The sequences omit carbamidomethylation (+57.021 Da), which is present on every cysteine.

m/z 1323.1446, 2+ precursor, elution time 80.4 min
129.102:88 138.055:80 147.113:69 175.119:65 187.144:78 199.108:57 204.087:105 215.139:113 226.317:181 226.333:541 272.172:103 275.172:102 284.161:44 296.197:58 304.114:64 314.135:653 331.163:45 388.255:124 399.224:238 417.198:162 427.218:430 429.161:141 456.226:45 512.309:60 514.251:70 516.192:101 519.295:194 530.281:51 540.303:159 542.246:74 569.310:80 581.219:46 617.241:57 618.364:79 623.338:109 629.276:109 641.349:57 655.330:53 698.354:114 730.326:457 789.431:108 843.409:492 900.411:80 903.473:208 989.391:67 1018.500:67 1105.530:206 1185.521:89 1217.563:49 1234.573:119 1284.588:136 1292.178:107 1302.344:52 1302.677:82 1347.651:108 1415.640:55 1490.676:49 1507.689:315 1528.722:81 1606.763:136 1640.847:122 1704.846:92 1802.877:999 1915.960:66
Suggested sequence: LTSDPTDIPVVCLESDNGNVMIQK (99%)
Calculated mass: 2644.2724 Da
Precursor mass error: +0.8 ppm
Explained intensity: 66%
Bonds covered: 18 of 23
Observed mass: 2644.275 Da
Assigned peaks:
129.102 88 y1-H2O
138.055 80 unassigned
147.113 69 y1
175.119 65 unassigned
187.144 78 a2
199.108 57 internal PT
204.087 105 unassigned
215.139 113 b2
226.317 181 unassigned
226.333 541 unassigned
272.172 103 unassigned
275.172 102 y2
284.161 44 b3-H2O
296.197 58 internal PVV
304.114 64 internal TSD
314.135 653 internal DPT
331.163 45 unassigned
388.255 124 y3
399.224 238 unassigned
417.198 162 b4
427.218 430 internal PTDI
429.161 141 internal DPTD
456.226 45 internal PVVC
512.309 60 unassigned
514.251 70 b5
516.192 101 unassigned
519.295 194 y4
530.281 51 unassigned
540.303 159 unassigned
542.246 74 unassigned
569.310 80 internal PVVCL
581.219 46 unassigned
617.241 57 unassigned
618.364 79 y5
623.338 109 internal PTDIPV
629.276 109 unassigned
641.349 57 unassigned
655.330 53 unassigned
698.354 114 internal PVVCLE
730.326 457 b7
789.431 108 y7
843.409 492 b8
900.411 80 unassigned
903.473 208 y8
989.391 67 unassigned
1018.500 67 y9
1105.530 206 y10
1185.521 89 unassigned
1217.563 49 unassigned
1234.573 119 y11
1284.588 136 unassigned
1292.178 107 unassigned
1302.344 52 unassigned
1302.677 82 unassigned
1347.651 108 y12
1415.640 55 unassigned
1490.676 49 unassigned
1507.689 315 y13
1528.722 81 unassigned
1606.763 136 y14
1640.847 122 unassigned
1704.846 92 unassigned
1802.877 999 y16
1915.960 66 y17

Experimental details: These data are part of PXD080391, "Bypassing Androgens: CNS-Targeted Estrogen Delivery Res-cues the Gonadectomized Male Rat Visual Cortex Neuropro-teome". The sample material stems from Rattus norvegicus. Digestion: trypsin. MS/MS acquired on Orbitrap Exploris 480.